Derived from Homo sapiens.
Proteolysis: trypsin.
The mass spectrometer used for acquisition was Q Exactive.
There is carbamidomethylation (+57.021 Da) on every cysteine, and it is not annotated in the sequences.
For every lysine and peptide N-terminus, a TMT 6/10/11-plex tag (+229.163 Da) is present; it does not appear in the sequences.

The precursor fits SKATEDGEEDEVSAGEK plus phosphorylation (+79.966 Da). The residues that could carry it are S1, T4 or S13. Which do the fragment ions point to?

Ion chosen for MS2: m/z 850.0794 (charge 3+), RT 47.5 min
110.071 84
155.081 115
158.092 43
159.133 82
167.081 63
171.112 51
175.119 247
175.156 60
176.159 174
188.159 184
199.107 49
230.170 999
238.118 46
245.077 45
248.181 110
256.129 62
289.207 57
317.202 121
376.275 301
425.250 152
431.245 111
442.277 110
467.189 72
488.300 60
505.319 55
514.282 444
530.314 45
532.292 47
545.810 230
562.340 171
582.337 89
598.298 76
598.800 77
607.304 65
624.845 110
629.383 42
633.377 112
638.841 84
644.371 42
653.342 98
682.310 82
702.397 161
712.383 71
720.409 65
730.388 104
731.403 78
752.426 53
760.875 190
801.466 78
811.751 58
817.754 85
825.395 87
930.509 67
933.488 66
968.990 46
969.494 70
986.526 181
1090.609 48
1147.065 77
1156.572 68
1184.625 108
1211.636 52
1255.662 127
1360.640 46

With the modification on S13 there is a fit to b6(2+) at 545.810, b10(2+) at 760.875 and b11(2+) at 825.395; with it on T4 there is not. The observation of b1 at 317.202, b6(2+) at 545.810 and b10(2+) at 760.875 is consistent with S13 and inconsistent with S1. The peptide is SKATEDGEEDEVS[Phospho]AGEK, with the modification on S13.

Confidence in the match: 0.99
Ion assignments: 230.170 = cleaved tag, 289.207 = a1, 317.202 = b1, 376.275 = y1, 488.300 = b5(2+), 505.319 = y2, 545.810 = b6(2+), 562.340 = y3, 633.377 = y4, 638.841 = b8(2+), 702.397 = y5-98, 760.875 = b10(2+), 801.466 = y6-98, 825.395 = b11(2+), 930.509 = y7-98, 1090.609 = b6, 1360.640 = y11-98